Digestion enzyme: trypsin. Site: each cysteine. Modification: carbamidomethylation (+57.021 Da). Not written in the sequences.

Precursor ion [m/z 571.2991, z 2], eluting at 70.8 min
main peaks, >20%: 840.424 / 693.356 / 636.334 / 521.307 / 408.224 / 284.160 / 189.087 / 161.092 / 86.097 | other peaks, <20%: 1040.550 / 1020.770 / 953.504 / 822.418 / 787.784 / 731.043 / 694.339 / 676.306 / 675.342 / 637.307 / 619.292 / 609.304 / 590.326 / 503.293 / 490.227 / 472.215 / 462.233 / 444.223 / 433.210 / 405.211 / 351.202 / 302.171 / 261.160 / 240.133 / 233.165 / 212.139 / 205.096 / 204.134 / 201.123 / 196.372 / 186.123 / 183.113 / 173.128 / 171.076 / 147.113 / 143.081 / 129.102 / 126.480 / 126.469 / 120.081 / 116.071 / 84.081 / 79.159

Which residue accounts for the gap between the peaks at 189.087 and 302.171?
The spacing of 113.084 matches leucine or isoleucine (L/I), whose residue mass is 113.084.

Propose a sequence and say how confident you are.
#1 TSIFGN[Deamidated]LGFGK - almost certain

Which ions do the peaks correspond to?
84.081 Imm-K-NH3, 86.097 Imm-L/I, 120.081 Imm-F, 129.102 y1-H2O, 147.113 y1, 161.092 a2, 171.076 b2-H2O, 173.128 int(SI-CO), 183.113 int(SI-H2O), 186.123 y2-H2O, 189.087 b2, 201.123 int(SI), 204.134 y2, 205.096 int(FG), 261.160 y5^2, 284.160 b3-H2O, 302.171 b3, 351.202 y3, 405.211 int(SIFG), 408.224 y4, 433.210 int(IFGN[Deamidated]), 521.307 y5, 636.334 y6, 693.356 y7, 840.424 y8, 953.504 y9, 1040.550 y10